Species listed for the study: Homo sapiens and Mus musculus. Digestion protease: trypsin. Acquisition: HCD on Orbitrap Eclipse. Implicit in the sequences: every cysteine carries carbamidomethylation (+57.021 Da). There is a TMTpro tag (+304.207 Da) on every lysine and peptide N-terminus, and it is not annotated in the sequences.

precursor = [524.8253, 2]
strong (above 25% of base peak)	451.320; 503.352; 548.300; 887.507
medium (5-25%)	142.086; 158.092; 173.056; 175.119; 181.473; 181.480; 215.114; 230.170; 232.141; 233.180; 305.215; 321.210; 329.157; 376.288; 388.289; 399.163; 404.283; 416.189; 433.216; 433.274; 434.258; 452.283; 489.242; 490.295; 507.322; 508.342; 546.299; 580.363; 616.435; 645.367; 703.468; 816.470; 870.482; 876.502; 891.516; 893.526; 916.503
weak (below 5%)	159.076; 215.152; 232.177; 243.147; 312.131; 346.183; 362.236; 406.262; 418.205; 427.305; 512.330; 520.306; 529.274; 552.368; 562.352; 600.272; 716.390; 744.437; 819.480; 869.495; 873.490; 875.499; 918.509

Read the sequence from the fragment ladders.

The 2+ precursor ion, m/z 524.8253, has neutral mass 1047.636 Da.

The y-ion series, read from the C-terminus, with a start of 19.018 (water plus a proton):
y1 175.119: +156.101 = R
y2 232.141: +57.022 = G
y3 346.183: +114.042 = N
y4 433.216: +87.033 = S
y5 546.299: +113.083 = L/I
y6 645.367: +99.068 = V
The last y ion falls 403.28 short of MH+, which corresponds to V with the terminal +304.21

b series, read from the N-terminus, beginning at a proton (1.007):
b1 404.283: +403.276 = V with the terminal +304.21
b2 503.352: +99.069 = V
b3 616.435: +113.083 = L/I
b4 703.468: +87.033 = S
End of the b ladder to MH+ - H2O: 327.16 = residues not identified by this step

This spectrum was matched to VVISNGR, which has a computed mass of 1047.636 Da. Caveat: nothing in these steps tells L from I.

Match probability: 99%
Interpreted peaks: y1 175.119, y2 232.141, y3 346.183, y4 433.216, y5 546.299, y6 645.367, b1 404.283, b2 503.352, b3 616.435, b4 703.468, y1-NH3 158.092, y2-NH3 215.114, y3-NH3 329.157, y4-NH3 416.189, y5-NH3 529.274, a1 376.288, intact tag 305.215